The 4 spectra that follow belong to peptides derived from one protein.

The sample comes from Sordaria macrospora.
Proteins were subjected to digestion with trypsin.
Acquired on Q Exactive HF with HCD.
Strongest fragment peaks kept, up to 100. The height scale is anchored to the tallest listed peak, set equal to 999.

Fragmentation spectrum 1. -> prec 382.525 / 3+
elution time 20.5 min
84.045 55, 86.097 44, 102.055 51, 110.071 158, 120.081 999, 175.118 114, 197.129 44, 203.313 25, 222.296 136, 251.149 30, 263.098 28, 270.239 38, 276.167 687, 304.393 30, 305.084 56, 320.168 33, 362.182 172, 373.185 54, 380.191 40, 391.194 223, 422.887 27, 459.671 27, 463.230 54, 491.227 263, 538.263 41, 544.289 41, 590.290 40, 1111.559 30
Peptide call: ELHEVFDTR (99%)
Marked peaks: 175.118 is y1; 276.167 is y2; 391.194 is y3; 538.263 is y4; 380.191 is b3; 373.185 is y3-H2O; 362.182 is b3-H2O; 491.227 is b4-H2O; 590.290 is b5-H2O; 102.055 is a1; 251.149 is int LH; 84.045 is immonium E-H2O; 86.097 is immonium L/I; 110.071 is immonium H; 120.081 is immonium F

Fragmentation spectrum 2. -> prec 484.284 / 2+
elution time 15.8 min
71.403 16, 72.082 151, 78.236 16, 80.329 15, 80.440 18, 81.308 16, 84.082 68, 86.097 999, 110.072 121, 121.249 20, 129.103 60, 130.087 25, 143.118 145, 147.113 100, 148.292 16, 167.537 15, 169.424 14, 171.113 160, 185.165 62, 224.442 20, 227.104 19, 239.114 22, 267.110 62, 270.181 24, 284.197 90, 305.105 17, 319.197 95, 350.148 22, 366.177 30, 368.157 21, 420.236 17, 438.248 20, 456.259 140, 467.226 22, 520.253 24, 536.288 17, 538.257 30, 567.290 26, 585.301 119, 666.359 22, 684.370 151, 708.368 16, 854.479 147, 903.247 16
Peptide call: LGLVEHTAK (99%)
Marked peaks: 147.113 is y1; 319.197 is y3; 456.259 is y4; 585.301 is y5; 684.370 is y6; 854.479 is y8; 171.113 is b2; 284.197 is b3; 129.103 is y1-H2O; 130.087 is y1-NH3; 438.248 is y4-H2O; 567.290 is y5-H2O; 666.359 is y6-H2O; 143.118 is a2; 239.114 is int HT; 267.110 is int EH; 270.181 is int GLV; 350.148 is int EHT-H2O; 366.177 is int VEH; 368.157 is int EHT; 467.226 is int VEHT; 72.082 is immonium V; 84.082 is immonium K-NH3; 86.097 is immonium L/I; 110.072 is immonium H

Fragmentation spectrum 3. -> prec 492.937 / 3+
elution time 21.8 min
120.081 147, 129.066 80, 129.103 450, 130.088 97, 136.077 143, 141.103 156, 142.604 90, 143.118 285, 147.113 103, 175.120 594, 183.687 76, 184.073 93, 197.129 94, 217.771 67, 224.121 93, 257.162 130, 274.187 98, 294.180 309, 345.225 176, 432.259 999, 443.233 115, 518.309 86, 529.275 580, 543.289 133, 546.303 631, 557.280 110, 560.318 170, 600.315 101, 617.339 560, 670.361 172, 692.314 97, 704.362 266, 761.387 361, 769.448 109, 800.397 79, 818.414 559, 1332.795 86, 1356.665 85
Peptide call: KFGVNIGGSGQSAVR (99%)
Marked peaks: 175.120 is y1; 274.187 is y2; 345.225 is y3; 560.318 is y5; 617.339 is y6; 704.362 is y7; 761.387 is y8; 818.414 is y9; 432.259 is b4; 546.303 is b5; 257.162 is y2-NH3; 543.289 is y5-NH3; 600.315 is y6-NH3; 800.397 is y9-H2O; 529.275 is b5-NH3; 518.309 is a5; 120.081 is immonium F

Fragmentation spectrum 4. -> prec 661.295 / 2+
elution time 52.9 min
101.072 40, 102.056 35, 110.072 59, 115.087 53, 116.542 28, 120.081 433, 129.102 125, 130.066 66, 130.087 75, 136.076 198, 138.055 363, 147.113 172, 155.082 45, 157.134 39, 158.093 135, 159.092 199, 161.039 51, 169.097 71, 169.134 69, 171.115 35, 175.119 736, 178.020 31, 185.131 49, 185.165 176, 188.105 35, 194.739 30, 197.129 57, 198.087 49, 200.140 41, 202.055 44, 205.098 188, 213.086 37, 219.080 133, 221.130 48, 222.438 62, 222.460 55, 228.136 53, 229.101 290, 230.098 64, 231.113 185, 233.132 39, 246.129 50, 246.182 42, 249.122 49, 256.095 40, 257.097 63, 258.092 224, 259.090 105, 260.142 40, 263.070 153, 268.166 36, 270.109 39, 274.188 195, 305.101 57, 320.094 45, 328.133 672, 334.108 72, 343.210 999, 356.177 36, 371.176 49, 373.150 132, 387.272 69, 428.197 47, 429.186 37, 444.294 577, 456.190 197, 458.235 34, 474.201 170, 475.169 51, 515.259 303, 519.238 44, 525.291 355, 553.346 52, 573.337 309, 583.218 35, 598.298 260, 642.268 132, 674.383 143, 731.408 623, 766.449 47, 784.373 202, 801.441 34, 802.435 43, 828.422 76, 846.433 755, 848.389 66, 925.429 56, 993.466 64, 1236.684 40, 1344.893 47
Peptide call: (pyro)-QFNTWM(ox)GDPAR (90%)
Marked peaks: 175.119 is y1; 343.210 is y3; 458.235 is y4; 515.259 is y5; 373.150 is b3; 474.201 is b4; 158.093 is y1-NH3; 598.298 is y6-CH4SO; 784.373 is y7-CH4SO; 456.190 is b4-H2O; 642.268 is b5-H2O; 231.113 is a2; 270.109 is int GDP; 320.094 is int M(ox)GD; 101.072 is immonium Q; 120.081 is immonium F; 159.092 is immonium W

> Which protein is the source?
4-aminobutyrate aminotransferase (SMACR_01953, A0A8S8ZN27).

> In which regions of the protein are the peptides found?
ELHEVFDTR (77-85), QFNTWMGDPAR (395-405), LGLVEHTAK (419-427), KFGVNIGGSGQSAVR (475-489).

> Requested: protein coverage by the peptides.
9% (44 of 516 residues).